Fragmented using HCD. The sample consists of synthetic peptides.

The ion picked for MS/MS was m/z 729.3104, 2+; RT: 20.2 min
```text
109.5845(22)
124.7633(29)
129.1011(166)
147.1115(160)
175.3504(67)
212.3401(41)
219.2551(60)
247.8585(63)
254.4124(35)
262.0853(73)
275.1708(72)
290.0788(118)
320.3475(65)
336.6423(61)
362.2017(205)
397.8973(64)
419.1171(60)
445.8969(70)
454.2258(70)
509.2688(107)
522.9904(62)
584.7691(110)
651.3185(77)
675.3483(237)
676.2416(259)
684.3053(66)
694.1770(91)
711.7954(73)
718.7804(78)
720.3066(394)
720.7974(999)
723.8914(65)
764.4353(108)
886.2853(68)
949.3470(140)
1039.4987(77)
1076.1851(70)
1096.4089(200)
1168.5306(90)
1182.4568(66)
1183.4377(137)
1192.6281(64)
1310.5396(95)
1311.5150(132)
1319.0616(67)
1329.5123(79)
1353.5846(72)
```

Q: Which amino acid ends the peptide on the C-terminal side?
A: Lysine, K.

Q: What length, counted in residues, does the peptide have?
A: 11 amino acid residues.

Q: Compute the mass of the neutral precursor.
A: 1456.606 Da, found by subtracting 1.00728 from the m/z and multiplying the difference by 2.

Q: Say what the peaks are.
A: 147.1115 [y1+]; 275.1708 [y2+]; 362.2017 [y3+]; 509.2688 [y4+]; 764.4353 [y6+]; 1039.4987 [y8+]; 1168.5306 [y9+]; 584.7691 [y9++]; 290.0788 [b2+]; 419.1171 [b3+]; 694.1770 [b5+]; 949.3470 [b7+]; 1096.4089 [b8+]; 1183.4377 [b9+]; 1311.5150 [b10+]; 129.1011 [y1-H2O+]; 262.0853 [a2+]; 720.3066 [prec-H2O++]; 720.7974 [prec-NH3++]

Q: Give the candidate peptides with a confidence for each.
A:
#1 C(+57.02)EEC(+57.02)DRVFSQK, 99%